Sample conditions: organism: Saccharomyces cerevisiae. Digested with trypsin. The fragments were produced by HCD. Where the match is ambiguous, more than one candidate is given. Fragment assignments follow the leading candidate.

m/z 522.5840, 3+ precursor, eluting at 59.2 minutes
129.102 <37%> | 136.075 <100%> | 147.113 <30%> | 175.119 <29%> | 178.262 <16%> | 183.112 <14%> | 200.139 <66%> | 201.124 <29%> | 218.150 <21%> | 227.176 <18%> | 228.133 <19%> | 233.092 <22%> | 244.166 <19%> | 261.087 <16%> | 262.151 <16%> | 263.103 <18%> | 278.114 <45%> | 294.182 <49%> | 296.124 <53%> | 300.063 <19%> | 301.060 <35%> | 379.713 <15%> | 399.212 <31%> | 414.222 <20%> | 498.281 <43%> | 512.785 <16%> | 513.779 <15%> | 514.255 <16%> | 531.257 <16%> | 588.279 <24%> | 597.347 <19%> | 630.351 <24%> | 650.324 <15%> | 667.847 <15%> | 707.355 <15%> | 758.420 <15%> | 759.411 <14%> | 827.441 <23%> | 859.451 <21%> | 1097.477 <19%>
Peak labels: y1 +R (175.119), y2 +S (262.151), y3 +H (399.212), y4 +V (498.281), y5 +V (597.347), y7 +ET (827.441), y7++ (414.222), y9++ +SM(ox) (531.257), y10++ +N (588.279), b2 +YN (278.114), b2-NH3 (261.087), immonium Y (136.075)
Candidates:
#1 YNINSM(ox)ETVVHSR | almost certain, 99%
PTMs: oxidation on M6
Molecular formula: C65H104N20O23S
Theoretical neutral mass: 1564.7304 Da
Mass error: -0.1 ppm
Matched intensity: 36%
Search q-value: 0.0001